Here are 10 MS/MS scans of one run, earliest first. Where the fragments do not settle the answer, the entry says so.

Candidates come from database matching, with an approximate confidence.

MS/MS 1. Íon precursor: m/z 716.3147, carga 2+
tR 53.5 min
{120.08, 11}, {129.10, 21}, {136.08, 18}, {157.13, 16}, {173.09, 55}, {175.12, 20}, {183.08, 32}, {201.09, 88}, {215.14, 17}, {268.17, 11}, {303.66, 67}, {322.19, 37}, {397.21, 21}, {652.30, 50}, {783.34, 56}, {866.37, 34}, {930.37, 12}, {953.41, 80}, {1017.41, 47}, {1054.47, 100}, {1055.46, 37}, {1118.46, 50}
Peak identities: 175.12 y1 +R | 322.19 y2 +F | 652.30 y5 +SNE | 783.34 y6 +M | 930.37 y7 +M[+15.9949] | 1017.41 y8 +S | 1118.46 y9 +T | 201.09 b2 +EA | 953.41 y8-CH4SO | 183.08 b2-H2O | 397.21 b4-H2O | 173.09 a2 | 215.14 IT internal | 120.08 imm F
Proposed sequence: EAITSM[+15.9949]MSNEFR
Certainty: 98%
Elemental formula: C58H94N16O22S2 | Monoisotopic mass: 1430.6170 Da | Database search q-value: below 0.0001

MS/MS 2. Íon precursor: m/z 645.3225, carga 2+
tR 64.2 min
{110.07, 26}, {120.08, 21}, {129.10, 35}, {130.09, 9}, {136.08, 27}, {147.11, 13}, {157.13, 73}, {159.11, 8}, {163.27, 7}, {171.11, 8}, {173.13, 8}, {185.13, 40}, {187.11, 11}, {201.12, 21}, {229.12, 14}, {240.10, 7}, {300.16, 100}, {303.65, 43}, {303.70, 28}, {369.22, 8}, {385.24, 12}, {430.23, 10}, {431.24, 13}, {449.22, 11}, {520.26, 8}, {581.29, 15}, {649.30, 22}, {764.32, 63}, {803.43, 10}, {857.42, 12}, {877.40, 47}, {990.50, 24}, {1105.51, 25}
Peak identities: 147.11 y1 +K | 449.22 y4 +C[+57.0215]AA | 520.26 y5 +A | 649.30 y6 +E | 764.32 y7 +D | 877.40 y8 +I | 990.50 y9 +L | 1105.51 y10 +D | 185.13 b2 +AL | 300.16 b3 +D | 129.10 y1-H2O | 130.09 y1-NH3 | 201.12 y2-NH3 | 157.13 a2 | 229.12 LD internal
Proposed sequence: ALDLIDEAC[+57.0215]AAK
Certainty: 99%
Elemental formula: C54H92N14O20S | Monoisotopic mass: 1288.6333 Da | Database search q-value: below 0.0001

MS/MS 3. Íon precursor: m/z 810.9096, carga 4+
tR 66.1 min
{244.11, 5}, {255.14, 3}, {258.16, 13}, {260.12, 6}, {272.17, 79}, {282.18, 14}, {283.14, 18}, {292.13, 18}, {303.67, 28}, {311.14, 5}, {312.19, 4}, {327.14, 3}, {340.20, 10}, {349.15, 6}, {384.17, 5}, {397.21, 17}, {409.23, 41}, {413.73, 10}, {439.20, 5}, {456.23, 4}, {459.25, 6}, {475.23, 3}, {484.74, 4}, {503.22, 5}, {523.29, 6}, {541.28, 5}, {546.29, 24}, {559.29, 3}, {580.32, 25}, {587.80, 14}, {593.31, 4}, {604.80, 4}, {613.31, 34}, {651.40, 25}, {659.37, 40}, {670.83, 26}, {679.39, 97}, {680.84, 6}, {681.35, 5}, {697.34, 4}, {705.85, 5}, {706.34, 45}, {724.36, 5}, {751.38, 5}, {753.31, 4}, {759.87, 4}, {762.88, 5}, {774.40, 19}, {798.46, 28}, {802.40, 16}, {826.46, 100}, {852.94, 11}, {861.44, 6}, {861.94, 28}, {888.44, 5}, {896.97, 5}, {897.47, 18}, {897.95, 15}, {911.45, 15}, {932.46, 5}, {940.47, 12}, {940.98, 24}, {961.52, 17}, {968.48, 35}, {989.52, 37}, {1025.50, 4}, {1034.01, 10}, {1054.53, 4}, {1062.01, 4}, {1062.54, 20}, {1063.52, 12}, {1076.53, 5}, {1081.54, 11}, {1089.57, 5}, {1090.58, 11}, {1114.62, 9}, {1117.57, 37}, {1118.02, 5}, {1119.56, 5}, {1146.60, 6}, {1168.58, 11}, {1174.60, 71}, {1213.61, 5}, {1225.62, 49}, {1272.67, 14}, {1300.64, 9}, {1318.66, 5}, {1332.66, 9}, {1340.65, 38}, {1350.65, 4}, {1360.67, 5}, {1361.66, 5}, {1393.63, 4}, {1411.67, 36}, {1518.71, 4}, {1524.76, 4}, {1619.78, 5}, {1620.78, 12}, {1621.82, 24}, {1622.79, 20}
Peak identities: 932.46 y15++ | 1062.54 y17++ +IF | 1340.65 y22++ | 1117.57 b10 | 559.29 b10++
Proposed sequence: MITSKDNLTLIFVHAC[+57.0215]GVGNWMWYKQK
Certainty: 60%
Other contenders: another sequence or form - 40%

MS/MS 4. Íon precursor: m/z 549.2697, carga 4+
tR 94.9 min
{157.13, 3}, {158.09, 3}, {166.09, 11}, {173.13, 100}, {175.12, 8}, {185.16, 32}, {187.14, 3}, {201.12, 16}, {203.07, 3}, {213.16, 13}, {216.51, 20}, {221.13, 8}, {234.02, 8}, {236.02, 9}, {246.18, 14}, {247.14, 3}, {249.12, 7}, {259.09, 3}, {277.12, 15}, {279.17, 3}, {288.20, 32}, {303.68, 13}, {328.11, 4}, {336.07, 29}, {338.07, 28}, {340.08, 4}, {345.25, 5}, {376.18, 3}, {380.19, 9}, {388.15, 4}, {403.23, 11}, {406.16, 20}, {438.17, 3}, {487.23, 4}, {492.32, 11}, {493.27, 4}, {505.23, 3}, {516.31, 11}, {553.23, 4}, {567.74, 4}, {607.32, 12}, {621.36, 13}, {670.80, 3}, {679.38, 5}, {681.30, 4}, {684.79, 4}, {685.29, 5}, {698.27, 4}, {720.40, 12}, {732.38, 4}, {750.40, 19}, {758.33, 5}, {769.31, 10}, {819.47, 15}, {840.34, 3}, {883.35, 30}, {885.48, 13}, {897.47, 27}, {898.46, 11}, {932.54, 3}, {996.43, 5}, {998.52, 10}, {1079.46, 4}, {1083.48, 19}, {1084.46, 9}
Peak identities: 246.18 y2 +VK | 345.25 y3 +V | 173.13 y3++ | 492.32 y4 +F | 621.36 y5 +E | 750.40 y6 +E | 897.47 y7 +F | 998.52 y8 +T | 201.12 b2 +SI | 1083.48 b11 | 732.38 y6-H2O | 376.18 EFV internal | 388.15 FEE-H2O internal | 406.16 FEE internal | 438.17 HDAN internal | 553.23 FEEF internal
Proposed sequence: SISDTAAHDANITFEEFVVK
Certainty: 90%
Elemental formula: C97H148N24O34 | Monoisotopic mass: 2193.0590 Da | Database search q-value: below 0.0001

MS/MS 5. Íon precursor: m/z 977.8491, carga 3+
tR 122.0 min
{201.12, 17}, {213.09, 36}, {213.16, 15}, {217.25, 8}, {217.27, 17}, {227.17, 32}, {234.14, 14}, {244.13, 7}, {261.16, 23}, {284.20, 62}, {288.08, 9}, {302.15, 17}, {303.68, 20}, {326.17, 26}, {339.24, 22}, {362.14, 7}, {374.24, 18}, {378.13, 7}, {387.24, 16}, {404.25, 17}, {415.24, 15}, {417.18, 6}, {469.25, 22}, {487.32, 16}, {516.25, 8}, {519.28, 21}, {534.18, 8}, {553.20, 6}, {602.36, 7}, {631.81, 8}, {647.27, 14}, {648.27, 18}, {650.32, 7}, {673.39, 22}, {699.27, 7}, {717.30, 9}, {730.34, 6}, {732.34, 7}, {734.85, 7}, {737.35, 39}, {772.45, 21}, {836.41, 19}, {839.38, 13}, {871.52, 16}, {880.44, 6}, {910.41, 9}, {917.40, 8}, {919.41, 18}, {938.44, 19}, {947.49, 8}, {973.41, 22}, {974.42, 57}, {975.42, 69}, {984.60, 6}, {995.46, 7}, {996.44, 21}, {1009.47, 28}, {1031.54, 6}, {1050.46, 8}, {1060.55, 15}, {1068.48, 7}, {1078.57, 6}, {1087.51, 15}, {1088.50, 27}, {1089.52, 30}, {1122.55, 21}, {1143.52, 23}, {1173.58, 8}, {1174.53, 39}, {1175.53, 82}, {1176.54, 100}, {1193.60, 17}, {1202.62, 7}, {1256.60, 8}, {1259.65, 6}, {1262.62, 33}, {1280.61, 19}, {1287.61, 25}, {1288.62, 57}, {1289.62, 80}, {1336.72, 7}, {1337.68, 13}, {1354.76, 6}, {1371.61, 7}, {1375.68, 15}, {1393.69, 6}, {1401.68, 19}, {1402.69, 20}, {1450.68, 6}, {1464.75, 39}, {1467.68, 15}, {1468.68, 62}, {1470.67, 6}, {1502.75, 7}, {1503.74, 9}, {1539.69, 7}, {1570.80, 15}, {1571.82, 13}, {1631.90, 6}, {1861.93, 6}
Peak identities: 947.49 y8 | 1336.72 y11 +YIL | 1078.57 y19++ | 201.12 b2 +LS
Proposed sequence: LSFDDVVDKTGIAPHYILAMELDQLK
Certainty: 60%
Other contenders: another sequence or form - 40%

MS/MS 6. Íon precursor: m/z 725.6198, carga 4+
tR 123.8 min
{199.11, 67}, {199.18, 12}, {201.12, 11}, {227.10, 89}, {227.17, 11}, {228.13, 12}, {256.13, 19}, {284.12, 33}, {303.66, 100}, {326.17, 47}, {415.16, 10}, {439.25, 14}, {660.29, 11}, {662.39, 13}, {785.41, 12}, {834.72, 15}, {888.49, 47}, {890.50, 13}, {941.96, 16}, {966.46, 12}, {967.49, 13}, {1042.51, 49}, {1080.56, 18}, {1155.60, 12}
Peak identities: 785.41 y7 | 1042.51 y9 +EQ | 1155.60 y10 +I | 967.49 y16++ | 415.16 b4
Proposed sequence: MGPEPEVLINMYKELIEQDSHLSVK
Certainty: 90%
Elemental formula: C128H207N31O41S2 | Monoisotopic mass: 2898.4507 Da | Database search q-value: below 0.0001

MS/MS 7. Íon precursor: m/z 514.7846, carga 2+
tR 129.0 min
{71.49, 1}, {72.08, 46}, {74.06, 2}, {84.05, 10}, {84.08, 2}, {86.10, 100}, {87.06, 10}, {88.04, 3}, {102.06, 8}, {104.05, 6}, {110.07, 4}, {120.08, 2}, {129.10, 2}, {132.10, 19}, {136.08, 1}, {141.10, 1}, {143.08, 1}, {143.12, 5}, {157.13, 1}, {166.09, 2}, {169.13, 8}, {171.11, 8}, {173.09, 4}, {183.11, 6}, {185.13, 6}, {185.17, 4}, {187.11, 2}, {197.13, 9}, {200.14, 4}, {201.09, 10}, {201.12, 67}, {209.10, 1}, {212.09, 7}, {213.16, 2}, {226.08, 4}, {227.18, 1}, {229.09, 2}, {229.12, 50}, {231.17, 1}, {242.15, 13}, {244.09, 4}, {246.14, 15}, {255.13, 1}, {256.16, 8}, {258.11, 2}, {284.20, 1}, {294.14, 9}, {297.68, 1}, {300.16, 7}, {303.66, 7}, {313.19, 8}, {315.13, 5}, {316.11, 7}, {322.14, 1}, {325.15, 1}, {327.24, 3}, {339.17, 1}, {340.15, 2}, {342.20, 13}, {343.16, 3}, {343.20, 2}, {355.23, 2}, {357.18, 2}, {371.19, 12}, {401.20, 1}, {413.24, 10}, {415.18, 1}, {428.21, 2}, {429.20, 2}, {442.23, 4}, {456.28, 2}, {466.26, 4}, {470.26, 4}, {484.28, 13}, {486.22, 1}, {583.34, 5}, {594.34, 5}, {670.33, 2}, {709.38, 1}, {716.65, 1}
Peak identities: 132.10 y1 +L | 246.14 y2 +N | 229.12 b2 +DL | 342.20 b3 +I | 413.24 b4 +A | 484.28 b5 +A | 583.34 b6 +V | 357.18 y3-H2O | 428.21 y4-H2O | 429.20 y4-NH3 | 670.33 y7-NH3 | 466.26 b5-H2O | 88.04 a1 | 201.12 a2 | 456.28 a5 | 143.08 AA internal | 143.12 AV-CO internal | 157.13 IA-CO internal | 171.11 AV internal | 185.13 IA internal | 226.08 EN-H2O internal | 227.18 LI internal | 242.15 AAV internal | 244.09 EN internal | 256.16 IAA internal | 300.16 VAE internal | 313.19 AAVA internal | 315.13 AEN internal | 355.23 IAAV internal | 371.19 AVAE internal | 72.08 imm V | 84.05 imm E-H2O | 86.10 imm L/I | 87.06 imm N | 102.06 imm E
Proposed sequence: DLIAAVAENL
Certainty: 99%
Elemental formula: C45H77N11O16 | Monoisotopic mass: 1027.5550 Da | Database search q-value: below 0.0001

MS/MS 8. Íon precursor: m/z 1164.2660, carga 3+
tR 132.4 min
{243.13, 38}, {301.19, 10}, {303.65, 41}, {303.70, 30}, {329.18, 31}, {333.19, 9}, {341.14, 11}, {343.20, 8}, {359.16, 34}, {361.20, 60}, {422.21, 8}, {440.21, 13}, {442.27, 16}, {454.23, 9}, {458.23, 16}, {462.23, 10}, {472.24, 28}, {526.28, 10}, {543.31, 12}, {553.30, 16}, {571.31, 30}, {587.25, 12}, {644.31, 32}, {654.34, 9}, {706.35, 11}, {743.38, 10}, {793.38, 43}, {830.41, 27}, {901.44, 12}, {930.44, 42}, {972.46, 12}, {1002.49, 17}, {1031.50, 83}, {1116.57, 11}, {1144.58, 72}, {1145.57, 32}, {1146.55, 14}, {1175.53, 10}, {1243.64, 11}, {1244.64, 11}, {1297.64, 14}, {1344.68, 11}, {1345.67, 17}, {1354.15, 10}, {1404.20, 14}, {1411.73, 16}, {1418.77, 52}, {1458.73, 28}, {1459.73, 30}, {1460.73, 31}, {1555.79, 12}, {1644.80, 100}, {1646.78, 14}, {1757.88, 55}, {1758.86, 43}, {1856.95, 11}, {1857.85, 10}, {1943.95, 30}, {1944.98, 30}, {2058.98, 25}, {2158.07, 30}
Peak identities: 333.19 y3 +ASR | 462.23 y4 +E | 706.35 y6 +MI | 793.38 y7 +S | 930.44 y8 +H | 1031.50 y9 +T | 1144.58 y10 +I | 1243.64 y11 +V | 1344.68 y12 +T | 1458.73 y13 +N | 1644.80 y15 +GE | 1757.88 y16 +I | 1856.95 y17 +V | 1943.95 y18 +S | 2058.98 y19 +D | 2158.07 y20 +V | 1404.20 y26++ | 1460.73 y27++ +L | 243.13 b2 +IE | 472.24 b5 +TGA | 571.31 b6 +V | 454.23 b5-H2O | 553.30 b6-H2O | 543.31 a6 | 329.18 LTN internal | 359.16 ETGA internal | 1244.64 y11 M+1 | 1459.73 y13 M+1
Proposed sequence: IETGAVLTNGTYIVDSVIGENTVITHSMIEASR
Certainty: 99%
Elemental formula: C150H248N40O53S | Monoisotopic mass: 3489.7661 Da | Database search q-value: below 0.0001

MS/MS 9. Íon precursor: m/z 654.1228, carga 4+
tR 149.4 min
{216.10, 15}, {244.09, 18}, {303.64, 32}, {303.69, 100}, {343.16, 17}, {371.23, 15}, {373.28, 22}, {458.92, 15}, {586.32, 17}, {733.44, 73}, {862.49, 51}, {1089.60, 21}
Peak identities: 373.28 y3 +LLK | 733.44 y7 | 862.49 y8 +E | 1089.60 y10 +NI | 586.32 b6 | 216.10 SQ internal | 244.09 NE internal | 343.16 NEV internal | 371.23 LASV internal
Proposed sequence: VSQASLLASVIINEVNIESTATLLK
Certainty: 60%
Other contenders: another sequence or form - 40%

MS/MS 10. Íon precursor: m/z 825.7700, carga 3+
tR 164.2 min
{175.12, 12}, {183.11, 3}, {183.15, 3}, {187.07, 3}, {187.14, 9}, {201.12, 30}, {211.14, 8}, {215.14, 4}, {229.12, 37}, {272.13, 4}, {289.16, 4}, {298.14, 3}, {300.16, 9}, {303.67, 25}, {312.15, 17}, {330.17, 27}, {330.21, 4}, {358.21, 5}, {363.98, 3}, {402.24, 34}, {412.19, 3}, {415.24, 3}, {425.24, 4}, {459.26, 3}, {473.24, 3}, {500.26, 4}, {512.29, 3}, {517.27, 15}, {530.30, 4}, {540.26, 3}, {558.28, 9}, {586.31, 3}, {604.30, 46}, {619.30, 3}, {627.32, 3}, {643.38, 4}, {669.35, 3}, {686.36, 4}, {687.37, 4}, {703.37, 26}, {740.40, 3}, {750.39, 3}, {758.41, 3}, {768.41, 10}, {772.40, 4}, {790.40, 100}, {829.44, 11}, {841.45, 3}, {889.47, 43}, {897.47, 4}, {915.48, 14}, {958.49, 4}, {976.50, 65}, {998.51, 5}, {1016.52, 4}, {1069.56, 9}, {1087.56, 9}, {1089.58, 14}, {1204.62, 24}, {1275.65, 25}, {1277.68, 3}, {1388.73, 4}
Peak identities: 175.12 y1 +R | 289.16 y2 +N | 402.24 y3 +L | 517.27 y4 +D | 604.30 y5 +S | 703.37 y6 +V | 790.40 y7 +S | 889.47 y8 +V | 976.50 y9 +S | 1089.58 y10 +L | 1204.62 y11 +D | 1275.65 y12 +A | 1388.73 y13 +I | 229.12 b2 +VE | 330.17 b3 +T | 558.28 b5 +ID | 768.41 b7 +PL | 915.48 b8 +F | 1016.52 b9 +T | 1087.56 b10 +A | 272.13 y2-NH3 | 772.40 y7-H2O | 958.49 y9-H2O | 686.36 y13-NH3++ | 312.15 b3-H2O | 425.24 b4-H2O | 540.26 b5-H2O | 750.39 b7-H2O | 897.47 b8-H2O | 998.51 b9-H2O | 1069.56 b10-H2O | 201.12 a2 | 183.15 PL-CO internal | 187.07 AD internal | 187.14 TI-CO internal | 211.14 PL internal | 215.14 TI internal | 300.16 IAD internal | 358.21 PLF internal | 459.26 PLFT internal | 473.24 DPLF internal | 530.30 PLFTA internal | 643.38 PLFTAI internal
Proposed sequence: VETIDPLFTAIADLSVSVSDLNR
Certainty: 99%
Elemental formula: C109H179N27O38 | Monoisotopic mass: 2474.2904 Da | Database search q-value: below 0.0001

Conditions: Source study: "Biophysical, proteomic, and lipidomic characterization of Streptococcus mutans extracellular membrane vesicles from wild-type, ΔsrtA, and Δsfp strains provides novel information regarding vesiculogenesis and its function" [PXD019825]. Source organism: Streptococcus mutans serotype C. Recorded for this sample: material: cytoplasmic membrane; medium: Terleckyj defined medium; genotype: wild type. The enzyme used for digestion was trypsin. Spectrometer: Q Exactive HF.